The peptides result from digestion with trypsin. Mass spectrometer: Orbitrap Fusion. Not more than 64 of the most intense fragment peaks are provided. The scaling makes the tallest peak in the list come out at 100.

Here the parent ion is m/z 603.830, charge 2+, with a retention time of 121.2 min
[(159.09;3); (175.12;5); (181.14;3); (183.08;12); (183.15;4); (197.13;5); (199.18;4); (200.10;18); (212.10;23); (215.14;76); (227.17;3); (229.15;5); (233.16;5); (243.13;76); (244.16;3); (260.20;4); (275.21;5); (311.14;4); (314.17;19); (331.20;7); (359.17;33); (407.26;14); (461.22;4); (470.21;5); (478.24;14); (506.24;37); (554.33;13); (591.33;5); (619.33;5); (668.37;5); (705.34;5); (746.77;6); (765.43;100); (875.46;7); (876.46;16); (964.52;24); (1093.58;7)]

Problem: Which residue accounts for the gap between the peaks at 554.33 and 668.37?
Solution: The two peaks differ by 114.04; this matches asparagine (N), residue mass 114.04.

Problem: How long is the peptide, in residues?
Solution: The peptide has 10 residues.

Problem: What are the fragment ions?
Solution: 200.10: internal-AQ, 212.10: internal-PN, 215.14: a2+, 243.13: b2+, 260.20: y2+, 314.17: b3+, 359.17: internal-PNF, 407.26: y3+, 506.24: internal-PNFF, 554.33: y4+, 619.33: internal-PNFFI, 668.37: y5+, 765.43: y6+, 876.46: y7-NH3+, 964.52: y8+

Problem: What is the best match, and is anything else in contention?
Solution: IEAQPNFFIK
Assignment confidence: secure
Alternatives: none in contention

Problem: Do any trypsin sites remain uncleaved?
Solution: There are none.